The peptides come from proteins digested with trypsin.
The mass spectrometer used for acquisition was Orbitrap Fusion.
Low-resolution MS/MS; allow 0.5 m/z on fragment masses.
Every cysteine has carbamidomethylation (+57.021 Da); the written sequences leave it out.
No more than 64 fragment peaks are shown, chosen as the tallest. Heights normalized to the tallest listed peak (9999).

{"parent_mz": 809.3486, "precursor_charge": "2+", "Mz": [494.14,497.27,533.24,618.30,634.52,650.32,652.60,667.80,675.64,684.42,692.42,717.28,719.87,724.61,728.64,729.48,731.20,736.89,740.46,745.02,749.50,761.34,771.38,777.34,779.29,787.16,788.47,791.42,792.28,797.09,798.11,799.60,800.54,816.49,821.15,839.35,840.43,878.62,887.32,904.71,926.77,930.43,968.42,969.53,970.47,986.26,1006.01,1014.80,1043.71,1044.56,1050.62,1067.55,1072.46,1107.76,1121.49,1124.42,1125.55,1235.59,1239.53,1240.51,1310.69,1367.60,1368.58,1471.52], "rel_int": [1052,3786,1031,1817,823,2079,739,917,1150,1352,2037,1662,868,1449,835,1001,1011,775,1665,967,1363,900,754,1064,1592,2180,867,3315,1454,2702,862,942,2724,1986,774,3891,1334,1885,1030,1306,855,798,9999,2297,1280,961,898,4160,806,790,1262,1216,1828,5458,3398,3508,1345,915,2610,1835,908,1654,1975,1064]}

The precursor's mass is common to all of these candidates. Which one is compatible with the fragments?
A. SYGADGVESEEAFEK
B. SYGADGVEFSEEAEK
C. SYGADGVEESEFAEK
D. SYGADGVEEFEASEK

B
b and y ions matched in the spectrum: 12 for A, 14 for B, 12 for C and 12 for D.

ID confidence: near certain
Peaks accounted for:
494.14 b5
533.24 b6-H2O
650.32 b7
684.42 y13(2+)
692.42 y6
761.34 b8-H2O
779.29 b8
800.54 prec-H2O(2+)
839.35 y7
840.43 y7+i
968.42 y8
969.53 y8+i
1067.55 y9
1124.42 y10
1125.55 y10+i
1239.53 y11
1240.51 y11+i
1310.69 y12
1367.60 y13
1471.52 b14